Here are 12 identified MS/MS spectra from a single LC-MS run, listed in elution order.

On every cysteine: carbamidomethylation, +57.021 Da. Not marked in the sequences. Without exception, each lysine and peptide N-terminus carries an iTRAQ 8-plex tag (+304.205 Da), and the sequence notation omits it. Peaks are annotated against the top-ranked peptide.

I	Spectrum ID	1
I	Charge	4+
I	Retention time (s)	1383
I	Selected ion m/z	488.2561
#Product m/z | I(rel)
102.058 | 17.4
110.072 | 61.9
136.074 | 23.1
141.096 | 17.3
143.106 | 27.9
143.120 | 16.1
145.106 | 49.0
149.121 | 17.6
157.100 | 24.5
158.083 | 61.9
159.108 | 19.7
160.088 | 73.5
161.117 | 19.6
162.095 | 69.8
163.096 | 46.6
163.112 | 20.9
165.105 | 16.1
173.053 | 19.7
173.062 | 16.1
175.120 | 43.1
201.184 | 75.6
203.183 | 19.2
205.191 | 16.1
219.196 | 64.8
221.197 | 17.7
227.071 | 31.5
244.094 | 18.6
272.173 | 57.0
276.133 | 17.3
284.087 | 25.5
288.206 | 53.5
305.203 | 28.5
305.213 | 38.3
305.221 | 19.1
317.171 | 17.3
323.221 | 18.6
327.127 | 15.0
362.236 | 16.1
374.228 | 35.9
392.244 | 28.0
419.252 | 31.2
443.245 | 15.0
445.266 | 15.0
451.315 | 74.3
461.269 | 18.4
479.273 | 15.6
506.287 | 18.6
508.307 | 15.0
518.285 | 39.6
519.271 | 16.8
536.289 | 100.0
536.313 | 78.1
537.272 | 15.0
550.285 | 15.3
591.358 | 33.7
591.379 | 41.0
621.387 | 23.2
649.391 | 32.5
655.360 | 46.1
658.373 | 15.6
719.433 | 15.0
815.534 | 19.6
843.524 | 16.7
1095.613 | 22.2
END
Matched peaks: 305.213 -> tag ion, 392.244 -> b1, 451.315 -> y1, 461.269 -> b2-18, 479.273 -> b2, 508.307 -> a3, 518.285 -> b3-18, 536.289 -> b3, 621.387 -> a4, 649.391 -> b4, 655.360 -> y3, 719.433 -> y4-64
Peptide call: SSGIENGAFQGM[Oxidation]K (fairly confident)

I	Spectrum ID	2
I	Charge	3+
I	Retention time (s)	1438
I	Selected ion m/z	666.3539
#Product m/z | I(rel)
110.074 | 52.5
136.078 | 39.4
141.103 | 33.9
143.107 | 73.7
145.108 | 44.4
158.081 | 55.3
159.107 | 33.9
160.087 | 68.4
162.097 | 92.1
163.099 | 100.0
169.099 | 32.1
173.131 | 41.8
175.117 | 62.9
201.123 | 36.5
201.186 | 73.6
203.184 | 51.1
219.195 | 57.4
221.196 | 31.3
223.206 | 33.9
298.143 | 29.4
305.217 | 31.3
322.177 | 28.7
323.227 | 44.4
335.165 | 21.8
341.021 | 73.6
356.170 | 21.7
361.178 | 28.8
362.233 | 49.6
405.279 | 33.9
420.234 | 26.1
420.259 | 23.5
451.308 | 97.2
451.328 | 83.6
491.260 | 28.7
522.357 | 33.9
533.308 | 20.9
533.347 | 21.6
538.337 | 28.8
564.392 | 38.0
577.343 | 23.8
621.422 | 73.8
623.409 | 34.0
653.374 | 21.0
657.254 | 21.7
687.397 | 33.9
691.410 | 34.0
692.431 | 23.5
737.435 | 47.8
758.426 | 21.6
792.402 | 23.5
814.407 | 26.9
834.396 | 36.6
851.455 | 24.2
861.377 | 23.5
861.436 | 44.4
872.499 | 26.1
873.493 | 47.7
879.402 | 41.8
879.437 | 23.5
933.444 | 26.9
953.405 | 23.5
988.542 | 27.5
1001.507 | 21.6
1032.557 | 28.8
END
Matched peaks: 420.234 -> b1, 564.392 -> y2, 621.422 -> y3, 792.402 -> b5, 861.436 -> b6-18, 879.437 -> b6
Peptide call: DIDSGSPAEEAGLK (fairly confident)

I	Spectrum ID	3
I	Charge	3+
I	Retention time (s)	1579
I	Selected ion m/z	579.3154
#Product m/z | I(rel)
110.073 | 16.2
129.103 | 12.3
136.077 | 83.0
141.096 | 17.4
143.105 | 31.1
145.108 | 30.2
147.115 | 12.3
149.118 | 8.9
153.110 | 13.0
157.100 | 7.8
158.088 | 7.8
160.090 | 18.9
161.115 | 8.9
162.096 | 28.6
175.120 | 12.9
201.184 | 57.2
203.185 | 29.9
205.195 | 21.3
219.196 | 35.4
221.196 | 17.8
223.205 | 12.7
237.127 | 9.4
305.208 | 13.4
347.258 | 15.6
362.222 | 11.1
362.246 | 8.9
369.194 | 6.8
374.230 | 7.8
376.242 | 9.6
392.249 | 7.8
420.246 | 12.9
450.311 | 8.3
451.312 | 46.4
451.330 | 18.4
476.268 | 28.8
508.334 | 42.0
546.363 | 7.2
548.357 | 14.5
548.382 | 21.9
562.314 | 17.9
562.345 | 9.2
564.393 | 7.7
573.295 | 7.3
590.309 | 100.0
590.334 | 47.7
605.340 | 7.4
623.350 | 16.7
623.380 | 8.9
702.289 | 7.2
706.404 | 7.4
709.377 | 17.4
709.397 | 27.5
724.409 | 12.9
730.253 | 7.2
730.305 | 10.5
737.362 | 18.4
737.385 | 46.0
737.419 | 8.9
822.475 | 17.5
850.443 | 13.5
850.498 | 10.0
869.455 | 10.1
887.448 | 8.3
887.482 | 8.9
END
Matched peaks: 136.077 -> imm(Y), 305.208 -> tag ion, 362.222 -> y4(2+), 451.312 -> y1, 476.268 -> b2, 508.334 -> y2, 562.314 -> a3, 573.295 -> b3-17, 590.309 -> b3, 605.340 -> y3-17, 706.404 -> y4-17, 737.385 -> b4, 869.455 -> y5-17
Peptide call: GNNFLYTNGK (fairly confident)

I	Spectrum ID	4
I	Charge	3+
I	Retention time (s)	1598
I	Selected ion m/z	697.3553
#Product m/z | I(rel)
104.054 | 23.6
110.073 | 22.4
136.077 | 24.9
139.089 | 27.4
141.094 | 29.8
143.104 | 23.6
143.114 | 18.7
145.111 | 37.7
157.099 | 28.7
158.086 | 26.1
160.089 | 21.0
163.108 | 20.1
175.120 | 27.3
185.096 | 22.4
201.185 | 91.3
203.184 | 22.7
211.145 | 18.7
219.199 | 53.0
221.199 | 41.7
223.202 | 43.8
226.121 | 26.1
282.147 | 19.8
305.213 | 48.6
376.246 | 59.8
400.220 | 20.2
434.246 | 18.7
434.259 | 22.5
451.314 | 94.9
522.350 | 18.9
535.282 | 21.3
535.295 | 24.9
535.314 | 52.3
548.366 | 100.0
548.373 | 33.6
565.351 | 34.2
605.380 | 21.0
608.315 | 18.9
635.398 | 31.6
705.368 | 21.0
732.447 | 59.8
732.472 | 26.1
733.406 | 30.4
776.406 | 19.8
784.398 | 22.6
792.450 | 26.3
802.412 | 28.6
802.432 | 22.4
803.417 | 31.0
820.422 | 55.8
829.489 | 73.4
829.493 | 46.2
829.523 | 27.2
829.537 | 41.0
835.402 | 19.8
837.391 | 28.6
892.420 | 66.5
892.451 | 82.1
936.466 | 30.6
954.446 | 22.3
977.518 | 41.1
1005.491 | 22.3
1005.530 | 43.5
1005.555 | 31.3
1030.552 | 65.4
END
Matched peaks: 104.054 -> imm(M), 376.246 -> b1, 451.314 -> y1, 565.351 -> y2, 835.402 -> b8, 892.451 -> b9, 936.466 -> y5-18, 977.518 -> a10, 1005.530 -> b10
Peptide call: ASSGGGGGGLMEEMNK (fairly confident)

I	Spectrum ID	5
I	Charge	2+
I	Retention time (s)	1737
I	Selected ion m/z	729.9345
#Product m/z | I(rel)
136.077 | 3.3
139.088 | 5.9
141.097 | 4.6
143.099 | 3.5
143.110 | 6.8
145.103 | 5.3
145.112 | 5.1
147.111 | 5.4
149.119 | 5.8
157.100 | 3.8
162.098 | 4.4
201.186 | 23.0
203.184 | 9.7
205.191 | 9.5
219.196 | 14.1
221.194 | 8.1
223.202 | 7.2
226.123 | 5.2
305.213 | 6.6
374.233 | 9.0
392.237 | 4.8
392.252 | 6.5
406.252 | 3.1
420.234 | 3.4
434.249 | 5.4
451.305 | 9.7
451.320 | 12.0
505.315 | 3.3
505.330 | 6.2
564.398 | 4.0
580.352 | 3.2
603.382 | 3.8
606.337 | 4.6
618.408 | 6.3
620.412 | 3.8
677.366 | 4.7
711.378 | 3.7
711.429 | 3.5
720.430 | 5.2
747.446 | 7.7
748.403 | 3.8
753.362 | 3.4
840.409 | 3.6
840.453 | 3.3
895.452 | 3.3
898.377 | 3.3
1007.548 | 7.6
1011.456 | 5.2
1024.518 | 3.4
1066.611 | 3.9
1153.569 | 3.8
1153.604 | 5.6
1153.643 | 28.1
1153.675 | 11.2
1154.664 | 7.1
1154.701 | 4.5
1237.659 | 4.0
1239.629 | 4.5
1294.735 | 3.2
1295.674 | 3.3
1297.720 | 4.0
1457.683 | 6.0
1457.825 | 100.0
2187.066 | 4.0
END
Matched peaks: 406.252 -> a1, 434.249 -> b1, 451.320 -> y1, 564.398 -> y2, 606.337 -> b3, 677.366 -> b4, 748.403 -> b5
Peptide call: ETAAAFLK (fairly confident)

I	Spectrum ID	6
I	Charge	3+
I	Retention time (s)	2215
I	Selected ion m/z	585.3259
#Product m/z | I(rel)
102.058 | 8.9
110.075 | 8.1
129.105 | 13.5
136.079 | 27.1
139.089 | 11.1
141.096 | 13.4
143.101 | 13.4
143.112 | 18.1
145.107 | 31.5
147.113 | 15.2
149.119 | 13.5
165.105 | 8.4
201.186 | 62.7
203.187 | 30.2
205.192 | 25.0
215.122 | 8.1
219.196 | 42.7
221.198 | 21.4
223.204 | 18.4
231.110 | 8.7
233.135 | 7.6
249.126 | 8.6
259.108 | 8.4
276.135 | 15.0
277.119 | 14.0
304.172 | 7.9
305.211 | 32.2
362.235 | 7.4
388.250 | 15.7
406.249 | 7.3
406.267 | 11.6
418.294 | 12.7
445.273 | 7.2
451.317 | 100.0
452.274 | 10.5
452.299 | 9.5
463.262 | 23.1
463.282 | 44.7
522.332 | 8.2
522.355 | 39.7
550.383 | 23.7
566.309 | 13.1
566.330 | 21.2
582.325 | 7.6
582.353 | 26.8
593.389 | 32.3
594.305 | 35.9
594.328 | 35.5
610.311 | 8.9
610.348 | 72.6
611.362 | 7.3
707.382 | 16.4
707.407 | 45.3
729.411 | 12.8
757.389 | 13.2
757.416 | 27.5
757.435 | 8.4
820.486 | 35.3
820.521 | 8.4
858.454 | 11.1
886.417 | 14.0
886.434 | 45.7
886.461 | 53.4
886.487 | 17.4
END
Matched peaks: 305.211 -> tag ion, 445.273 -> b2-18, 451.317 -> y1, 463.282 -> b2, 522.355 -> y2, 582.353 -> a3, 593.389 -> y3, 610.348 -> b3, 757.416 -> b4, 886.461 -> b5
Peptide call: TGFFEFQAAK (confident)

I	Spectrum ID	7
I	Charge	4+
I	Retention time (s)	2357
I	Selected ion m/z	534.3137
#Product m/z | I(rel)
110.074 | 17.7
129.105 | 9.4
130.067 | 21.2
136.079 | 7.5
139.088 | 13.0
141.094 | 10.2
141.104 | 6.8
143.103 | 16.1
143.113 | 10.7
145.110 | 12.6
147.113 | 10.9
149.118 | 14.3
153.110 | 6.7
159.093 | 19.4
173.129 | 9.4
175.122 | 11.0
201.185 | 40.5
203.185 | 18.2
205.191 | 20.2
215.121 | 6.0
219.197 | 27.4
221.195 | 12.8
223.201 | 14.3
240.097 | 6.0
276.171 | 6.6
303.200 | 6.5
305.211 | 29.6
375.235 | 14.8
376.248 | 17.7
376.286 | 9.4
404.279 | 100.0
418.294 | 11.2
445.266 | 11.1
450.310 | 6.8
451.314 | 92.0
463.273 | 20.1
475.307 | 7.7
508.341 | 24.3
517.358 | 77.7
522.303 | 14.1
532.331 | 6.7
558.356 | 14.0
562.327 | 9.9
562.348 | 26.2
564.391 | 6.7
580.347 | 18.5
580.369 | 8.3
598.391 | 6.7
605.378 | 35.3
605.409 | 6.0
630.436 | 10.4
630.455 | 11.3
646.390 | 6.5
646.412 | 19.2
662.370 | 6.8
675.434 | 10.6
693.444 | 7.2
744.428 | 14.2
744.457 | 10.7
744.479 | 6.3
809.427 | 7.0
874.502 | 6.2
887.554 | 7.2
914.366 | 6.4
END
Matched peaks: 159.093 -> imm(W), 303.200 -> y3(2+), 305.211 -> tag ion, 376.286 -> a1, 404.279 -> b1, 451.314 -> y1, 508.341 -> y2, 517.358 -> b2, 522.303 -> y7-18(2+), 630.455 -> b3, 887.554 -> b5
Peptide call: VLIQEWTVQQPGK (confident)

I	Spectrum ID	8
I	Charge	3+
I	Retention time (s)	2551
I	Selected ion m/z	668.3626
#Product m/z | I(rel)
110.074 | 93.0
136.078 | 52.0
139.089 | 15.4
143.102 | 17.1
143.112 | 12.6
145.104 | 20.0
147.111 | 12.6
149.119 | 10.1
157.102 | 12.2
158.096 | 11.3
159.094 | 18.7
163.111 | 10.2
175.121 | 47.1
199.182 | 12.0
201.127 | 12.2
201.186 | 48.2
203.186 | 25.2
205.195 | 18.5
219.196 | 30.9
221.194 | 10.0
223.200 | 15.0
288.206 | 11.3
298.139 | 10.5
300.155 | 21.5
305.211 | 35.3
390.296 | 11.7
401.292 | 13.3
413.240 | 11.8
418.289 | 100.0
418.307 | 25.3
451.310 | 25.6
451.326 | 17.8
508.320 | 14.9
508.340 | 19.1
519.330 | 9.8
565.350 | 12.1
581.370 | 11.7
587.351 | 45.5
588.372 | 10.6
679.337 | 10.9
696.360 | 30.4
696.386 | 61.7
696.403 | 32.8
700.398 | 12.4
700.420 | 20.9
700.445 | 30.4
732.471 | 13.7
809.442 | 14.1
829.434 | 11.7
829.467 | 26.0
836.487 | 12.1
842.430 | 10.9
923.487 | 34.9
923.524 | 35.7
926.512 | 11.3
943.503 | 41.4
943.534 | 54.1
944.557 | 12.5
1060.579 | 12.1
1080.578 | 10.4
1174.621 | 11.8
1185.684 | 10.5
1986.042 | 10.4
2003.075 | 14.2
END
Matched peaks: 110.074 -> imm(H), 136.078 -> imm(Y), 158.096 -> y1-17, 175.121 -> y1, 288.206 -> y2, 390.296 -> a1, 401.292 -> y3, 413.240 -> internal IGEL, 418.289 -> b1, 581.370 -> b2, 587.351 -> y5, 696.386 -> b3, 700.445 -> y6, 829.467 -> y7, 923.524 -> b5, 926.512 -> y8-17, 943.534 -> y8, 1060.579 -> b6, 1080.578 -> y9, 1174.621 -> b7
Peptide call: LYDLNHNEIGELIR (confident)

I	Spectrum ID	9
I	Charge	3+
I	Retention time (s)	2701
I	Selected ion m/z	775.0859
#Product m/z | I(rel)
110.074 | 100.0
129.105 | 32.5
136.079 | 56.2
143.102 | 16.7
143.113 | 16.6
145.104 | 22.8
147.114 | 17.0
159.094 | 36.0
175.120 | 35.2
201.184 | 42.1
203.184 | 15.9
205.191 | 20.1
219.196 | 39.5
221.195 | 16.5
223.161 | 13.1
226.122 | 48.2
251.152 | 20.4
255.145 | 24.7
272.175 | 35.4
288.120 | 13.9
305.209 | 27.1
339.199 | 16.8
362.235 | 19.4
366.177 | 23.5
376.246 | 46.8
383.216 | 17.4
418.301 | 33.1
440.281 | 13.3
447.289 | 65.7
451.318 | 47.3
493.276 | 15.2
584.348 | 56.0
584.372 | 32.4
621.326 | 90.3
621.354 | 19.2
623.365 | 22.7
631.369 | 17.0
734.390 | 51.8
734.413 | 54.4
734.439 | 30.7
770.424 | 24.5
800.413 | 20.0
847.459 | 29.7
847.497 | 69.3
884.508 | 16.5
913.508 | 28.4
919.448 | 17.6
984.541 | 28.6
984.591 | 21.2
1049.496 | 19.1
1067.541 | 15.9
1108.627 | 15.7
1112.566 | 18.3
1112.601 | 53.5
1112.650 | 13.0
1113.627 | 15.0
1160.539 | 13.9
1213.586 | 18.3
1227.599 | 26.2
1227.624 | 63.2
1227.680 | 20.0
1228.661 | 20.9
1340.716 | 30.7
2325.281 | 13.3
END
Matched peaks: 110.074 -> imm(H), 175.120 -> y1, 255.145 -> y2-17, 272.175 -> y2, 305.209 -> tag ion, 339.199 -> internal LQP, 362.235 -> b1, 493.276 -> b2, 584.348 -> y5, 621.326 -> b3, 734.413 -> b4, 800.413 -> y7, 847.497 -> b5, 913.508 -> y8, 984.541 -> b6, 1112.601 -> y10
Peptide call: GMQLLHINAQLTDALQPR (fairly confident)

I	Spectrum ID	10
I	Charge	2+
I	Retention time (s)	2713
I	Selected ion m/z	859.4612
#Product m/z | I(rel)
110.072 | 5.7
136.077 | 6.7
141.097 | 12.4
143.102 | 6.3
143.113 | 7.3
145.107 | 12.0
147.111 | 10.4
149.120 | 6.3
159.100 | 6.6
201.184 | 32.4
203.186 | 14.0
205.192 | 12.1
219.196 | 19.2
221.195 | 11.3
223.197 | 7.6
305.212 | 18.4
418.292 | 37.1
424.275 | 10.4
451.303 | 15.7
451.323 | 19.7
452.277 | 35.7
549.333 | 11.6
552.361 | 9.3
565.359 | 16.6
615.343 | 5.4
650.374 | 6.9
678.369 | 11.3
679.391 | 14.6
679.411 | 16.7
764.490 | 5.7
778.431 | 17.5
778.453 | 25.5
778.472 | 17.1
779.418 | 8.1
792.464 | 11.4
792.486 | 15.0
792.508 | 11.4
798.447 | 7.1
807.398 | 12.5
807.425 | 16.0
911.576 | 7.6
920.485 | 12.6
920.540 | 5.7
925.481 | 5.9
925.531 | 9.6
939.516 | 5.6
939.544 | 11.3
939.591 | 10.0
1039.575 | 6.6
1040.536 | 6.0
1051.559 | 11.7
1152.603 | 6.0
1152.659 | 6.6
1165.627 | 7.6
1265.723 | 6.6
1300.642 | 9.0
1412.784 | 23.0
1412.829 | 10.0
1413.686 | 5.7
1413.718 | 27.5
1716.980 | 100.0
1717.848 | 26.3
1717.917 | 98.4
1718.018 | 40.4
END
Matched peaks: 305.212 -> tag ion, 418.292 -> b1, 451.323 -> y1, 549.333 -> b2, 650.374 -> a3, 678.369 -> b3, 798.447 -> y4, 807.425 -> b4, 1051.559 -> b6, 1300.642 -> y8
Peptide call: LMEEIMSEK (fairly confident)

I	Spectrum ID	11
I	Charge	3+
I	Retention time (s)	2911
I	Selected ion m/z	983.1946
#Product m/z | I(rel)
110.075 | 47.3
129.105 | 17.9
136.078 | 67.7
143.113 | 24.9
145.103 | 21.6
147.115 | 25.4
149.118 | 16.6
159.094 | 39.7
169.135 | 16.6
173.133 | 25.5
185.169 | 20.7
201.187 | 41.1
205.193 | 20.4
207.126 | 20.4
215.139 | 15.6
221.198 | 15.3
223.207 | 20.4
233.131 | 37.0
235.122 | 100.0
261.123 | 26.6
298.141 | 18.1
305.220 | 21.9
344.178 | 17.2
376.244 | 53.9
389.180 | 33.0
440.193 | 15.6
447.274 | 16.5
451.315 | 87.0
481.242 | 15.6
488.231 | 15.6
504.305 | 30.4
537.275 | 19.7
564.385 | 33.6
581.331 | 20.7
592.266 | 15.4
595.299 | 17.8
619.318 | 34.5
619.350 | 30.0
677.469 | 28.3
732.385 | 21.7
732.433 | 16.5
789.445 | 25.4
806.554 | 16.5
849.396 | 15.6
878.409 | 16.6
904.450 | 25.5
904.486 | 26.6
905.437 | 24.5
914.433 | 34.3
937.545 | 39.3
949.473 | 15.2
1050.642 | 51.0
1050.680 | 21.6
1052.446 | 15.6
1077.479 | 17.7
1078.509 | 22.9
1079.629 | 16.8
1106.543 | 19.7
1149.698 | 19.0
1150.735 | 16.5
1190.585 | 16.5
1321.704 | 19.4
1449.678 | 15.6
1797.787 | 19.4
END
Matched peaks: 344.178 -> internal TLE, 376.244 -> b1, 451.315 -> y1, 504.305 -> b2, 677.469 -> y3, 732.433 -> b4, 789.445 -> b5, 904.450 -> b6, 937.545 -> y5, 949.473 -> b15(2+), 1050.642 -> y6, 1106.543 -> b8, 1149.698 -> y7, 1190.585 -> b9-17
Peptide call: AQDLGDTTTLEDPHVIMEILK (fairly confident)

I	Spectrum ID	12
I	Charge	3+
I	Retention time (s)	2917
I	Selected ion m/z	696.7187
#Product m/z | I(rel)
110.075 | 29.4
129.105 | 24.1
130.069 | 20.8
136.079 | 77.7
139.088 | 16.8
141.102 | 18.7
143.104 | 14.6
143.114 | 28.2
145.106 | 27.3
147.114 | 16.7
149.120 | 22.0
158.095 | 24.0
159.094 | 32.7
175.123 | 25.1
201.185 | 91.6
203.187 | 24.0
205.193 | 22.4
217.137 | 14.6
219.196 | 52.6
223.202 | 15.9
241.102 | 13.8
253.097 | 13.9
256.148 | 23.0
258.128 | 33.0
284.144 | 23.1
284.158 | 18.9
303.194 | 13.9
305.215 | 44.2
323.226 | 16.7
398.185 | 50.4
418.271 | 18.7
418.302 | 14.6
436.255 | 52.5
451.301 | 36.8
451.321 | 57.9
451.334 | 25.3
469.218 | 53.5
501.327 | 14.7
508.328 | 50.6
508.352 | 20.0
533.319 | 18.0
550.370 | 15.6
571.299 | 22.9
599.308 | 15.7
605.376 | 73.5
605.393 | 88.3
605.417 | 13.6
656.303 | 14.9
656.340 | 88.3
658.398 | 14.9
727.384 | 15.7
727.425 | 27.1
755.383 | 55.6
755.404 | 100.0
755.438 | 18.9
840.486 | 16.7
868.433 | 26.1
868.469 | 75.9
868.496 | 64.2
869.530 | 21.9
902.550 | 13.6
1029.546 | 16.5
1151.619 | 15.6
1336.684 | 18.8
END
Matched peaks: 159.094 -> imm(W), 303.194 -> y3(2+), 305.215 -> tag ion, 436.255 -> b1, 451.321 -> y1, 469.218 -> internal PWNA, 599.308 -> b2, 605.393 -> y3, 656.340 -> b3, 755.404 -> b4, 868.496 -> b5, 1151.619 -> b7, 1336.684 -> b9
Peptide call: MYGVLPWNAFPGK (confident)

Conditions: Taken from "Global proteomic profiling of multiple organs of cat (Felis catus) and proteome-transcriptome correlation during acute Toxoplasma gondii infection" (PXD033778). Organism(s): Felis catus. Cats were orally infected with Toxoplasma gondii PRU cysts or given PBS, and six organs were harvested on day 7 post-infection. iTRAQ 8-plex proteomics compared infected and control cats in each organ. Peptides were produced with trypsin as the protease. Acquired on TripleTOF 5600.